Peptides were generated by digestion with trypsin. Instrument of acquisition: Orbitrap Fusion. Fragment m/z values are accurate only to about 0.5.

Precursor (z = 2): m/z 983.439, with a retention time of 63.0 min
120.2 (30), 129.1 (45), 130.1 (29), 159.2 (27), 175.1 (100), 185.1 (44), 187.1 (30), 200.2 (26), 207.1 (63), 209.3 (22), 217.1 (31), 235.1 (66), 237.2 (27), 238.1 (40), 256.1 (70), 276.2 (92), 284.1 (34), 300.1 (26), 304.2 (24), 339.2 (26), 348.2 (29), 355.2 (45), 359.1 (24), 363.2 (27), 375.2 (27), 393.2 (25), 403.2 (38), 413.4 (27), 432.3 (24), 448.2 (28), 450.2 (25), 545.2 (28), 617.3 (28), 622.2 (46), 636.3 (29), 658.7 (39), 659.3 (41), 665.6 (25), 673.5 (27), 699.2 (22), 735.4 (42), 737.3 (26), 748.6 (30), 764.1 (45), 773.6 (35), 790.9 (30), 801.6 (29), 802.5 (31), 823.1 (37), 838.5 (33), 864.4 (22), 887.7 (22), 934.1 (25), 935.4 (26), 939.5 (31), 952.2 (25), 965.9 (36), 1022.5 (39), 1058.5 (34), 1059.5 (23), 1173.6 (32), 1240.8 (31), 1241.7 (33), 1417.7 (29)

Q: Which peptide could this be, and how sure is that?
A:
1) VSSFQPFDGYTDSSATEK, 99%

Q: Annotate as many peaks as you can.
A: 276.2 -> y_2+ +EK | 448.2 -> y_4+ +AT | 622.2 -> y_6+ +SS | 737.3 -> y_7+ +D | 838.5 -> y_8+ +T | 1058.5 -> y_10+ +GY | 1173.6 -> y_11+ +D | 1417.7 -> y_13+ +PF | 773.6 -> y_14++ +Q | 934.1 -> y_17++ +SSF | 187.1 -> b_2+ +VS | 129.1 -> y_1-H2O+ | 359.1 -> y_3-H2O+ | 256.1 -> b_3-H2O+ | 403.2 -> b_4-H2O+ | 159.2 -> a_2+ | 393.2 -> a_4+ | 120.2 -> immonium F | 1059.5 -> y_10+ isotope

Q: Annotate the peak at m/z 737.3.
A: That's y_7+ at m/z 737.3, in other words the last 7 residues (DSSATEK), charge 1+.

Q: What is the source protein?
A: Fatty-acid-CoA ligase FadD6 (fadD6, I7GER0), residues 402 to 419.

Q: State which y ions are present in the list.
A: y2, y4, y6, y7, y8, y10, y11, y13, y14 and y17.